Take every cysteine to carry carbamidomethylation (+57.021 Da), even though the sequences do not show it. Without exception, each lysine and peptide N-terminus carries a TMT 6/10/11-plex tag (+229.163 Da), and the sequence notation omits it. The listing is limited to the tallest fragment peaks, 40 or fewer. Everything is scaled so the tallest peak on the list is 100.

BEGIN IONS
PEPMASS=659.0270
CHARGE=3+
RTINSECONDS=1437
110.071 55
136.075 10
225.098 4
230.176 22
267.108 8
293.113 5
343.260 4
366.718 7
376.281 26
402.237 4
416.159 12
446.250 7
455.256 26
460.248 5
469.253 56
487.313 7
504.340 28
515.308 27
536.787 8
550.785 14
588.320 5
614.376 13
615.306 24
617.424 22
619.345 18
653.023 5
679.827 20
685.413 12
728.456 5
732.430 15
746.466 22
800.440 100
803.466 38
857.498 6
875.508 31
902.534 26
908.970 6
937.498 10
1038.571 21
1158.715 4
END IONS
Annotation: {"y1": 376.28, "y2": 504.34, "y3": 617.42, "y4": 746.47, "y5": 875.51, "y6": 1038.57, "y7^2": 588.32, "b1": 343.26, "b3": 515.31, "b4": 614.38, "b5": 685.41, "b6": 800.44, "b7": 937.50, "b7^2": 469.25, "b8^2": 550.79, "b9^2": 615.31, "b10^2": 679.83, "y4-18": 728.46, "y5-18": 857.50, "b7-18^2": 460.25, "a3": 487.31, "precursor-18^3": 653.02, "int YE": 293.11, "int DHY": 416.16, "immonium H": 110.07, "immonium Y": 136.08}
Proposed peptide: LGDVADHYEELQK (confidence 0.99)
Modifications: only the fixed ones
Chemical formula: C82[13C]8H141N19[15N]2O28
Calculated mass: 1974.0464 Da
Mass error: +6.5 ppm
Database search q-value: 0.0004
Protein match: Alkyl hydroperoxide reductase C (ahpC, P0AE10)
Species: Escherichia coli
Termini: one end was not made by the enzyme

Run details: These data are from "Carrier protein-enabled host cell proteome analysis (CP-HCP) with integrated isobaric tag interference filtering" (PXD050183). Sample from Escherichia coli. Experimental condition: strain: DH5-alpha; material: cell lysate digest; medium: LB broth. Proteolysis: trypsin. Fragment spectra were generated by HCD and measured on Orbitrap Fusion.